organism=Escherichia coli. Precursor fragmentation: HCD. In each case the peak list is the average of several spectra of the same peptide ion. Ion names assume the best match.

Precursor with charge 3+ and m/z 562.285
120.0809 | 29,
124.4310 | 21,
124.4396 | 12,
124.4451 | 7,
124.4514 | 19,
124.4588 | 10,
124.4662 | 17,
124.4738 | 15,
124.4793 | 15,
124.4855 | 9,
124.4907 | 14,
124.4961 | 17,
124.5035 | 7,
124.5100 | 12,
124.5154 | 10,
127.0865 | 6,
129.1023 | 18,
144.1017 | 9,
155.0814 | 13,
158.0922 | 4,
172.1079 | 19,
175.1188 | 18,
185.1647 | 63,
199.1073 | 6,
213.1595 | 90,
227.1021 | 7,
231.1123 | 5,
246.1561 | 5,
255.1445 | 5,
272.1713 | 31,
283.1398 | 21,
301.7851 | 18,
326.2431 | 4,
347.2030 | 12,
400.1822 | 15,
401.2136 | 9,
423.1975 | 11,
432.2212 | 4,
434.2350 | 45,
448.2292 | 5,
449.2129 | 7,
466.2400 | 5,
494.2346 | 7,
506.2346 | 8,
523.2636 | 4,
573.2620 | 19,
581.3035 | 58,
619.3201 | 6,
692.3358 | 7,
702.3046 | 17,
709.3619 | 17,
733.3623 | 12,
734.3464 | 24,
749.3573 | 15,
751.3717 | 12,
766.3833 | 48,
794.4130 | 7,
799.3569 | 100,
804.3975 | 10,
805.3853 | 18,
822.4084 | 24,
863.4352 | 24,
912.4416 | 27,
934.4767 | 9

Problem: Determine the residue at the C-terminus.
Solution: R = arginine.

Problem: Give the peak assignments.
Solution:
175.1188	y_1 +R
246.1561	y_2 +A
347.2030	y_3 +T
434.2350	y_4 +S
581.3035	y_5 +F
709.3619	y_6 +Q
766.3833	y_7 +G
863.4352	y_8 +P
432.2212	y_8^2
934.4767	y_9 +A
466.2400	b_4
523.2636	b_5 +G
751.3717	b_7 +LD
822.4084	b_8 +A
158.0922	y_1-NH3
692.3358	y_6-NH3
749.3573	y_7-NH3
448.2292	b_4-H2O
449.2129	b_4-NH3
506.2346	b_5-NH3
619.3201	b_6-NH3
733.3623	b_7-H2O
734.3464	b_7-NH3
804.3975	b_8-H2O
805.3853	b_8-NH3
794.4130	a_8
283.1398	internal PGQ
423.1975	internal HGLD
120.0809	immonium F

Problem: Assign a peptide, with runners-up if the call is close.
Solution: QTVHGLDAPGQFSTAR - 99%

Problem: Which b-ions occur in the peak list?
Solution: b4, b5, b7 and b8.

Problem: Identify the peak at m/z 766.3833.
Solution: At m/z 766.3833: y_7, corresponding to the last 7 residues (GQFSTAR), charge 1+.

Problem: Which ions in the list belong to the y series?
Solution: y1, y2, y3, y4, y5, y6, y7, y8 and y9.

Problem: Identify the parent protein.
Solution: D-alanyl-D-alanine carboxypeptidase DacC (dacC, P08506), residues 170 to 185.